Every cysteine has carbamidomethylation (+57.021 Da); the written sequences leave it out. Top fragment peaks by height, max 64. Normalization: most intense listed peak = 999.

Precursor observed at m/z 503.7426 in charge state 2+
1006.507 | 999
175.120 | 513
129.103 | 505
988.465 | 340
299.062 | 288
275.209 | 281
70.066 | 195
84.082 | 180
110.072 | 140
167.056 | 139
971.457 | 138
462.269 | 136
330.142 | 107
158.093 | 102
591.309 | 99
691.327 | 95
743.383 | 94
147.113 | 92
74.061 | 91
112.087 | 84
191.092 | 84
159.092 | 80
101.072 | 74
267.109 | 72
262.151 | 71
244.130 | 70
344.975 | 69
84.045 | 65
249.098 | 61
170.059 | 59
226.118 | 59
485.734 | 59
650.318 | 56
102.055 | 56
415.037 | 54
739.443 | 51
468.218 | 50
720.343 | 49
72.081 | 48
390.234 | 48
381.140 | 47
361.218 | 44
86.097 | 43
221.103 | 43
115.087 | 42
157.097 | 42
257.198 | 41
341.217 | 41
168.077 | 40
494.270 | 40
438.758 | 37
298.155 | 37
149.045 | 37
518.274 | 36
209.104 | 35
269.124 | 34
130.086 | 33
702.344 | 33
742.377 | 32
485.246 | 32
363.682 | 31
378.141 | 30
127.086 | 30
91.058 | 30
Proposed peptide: QGTEETVSR
Assignment confidence: 99%
Modified residues: none; Formula: C39H67N13O18; Mass error: -2.0 ppm; Intensity explained: 23%; Backbone bonds with an ion: 6 of 8; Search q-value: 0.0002; Neutral mass: 1005.471 Da; Residues whose order the peaks leave open: Q1-T3
Peak labels:
ion	m/z
immonium V	72.081
immonium T	74.061
immonium E-H2O	84.045
a1	101.072
immonium E	102.055
immonium R-NH3	112.087
a2	158.093
b2-H2O	168.077
y1	175.120
y2	262.151
b3-H2O	269.124
y3	361.218
y4	462.269
y5	591.309
y6-H2O	702.344
y6	720.343

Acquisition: Sample species: Streptomyces rimosus subsp. rimosus. Experimental condition: material: cells. enzyme=trypsin. What were the spectra measured on? Q Exactive HF. The software merged each recognised isotope cluster into one peak at charge 1.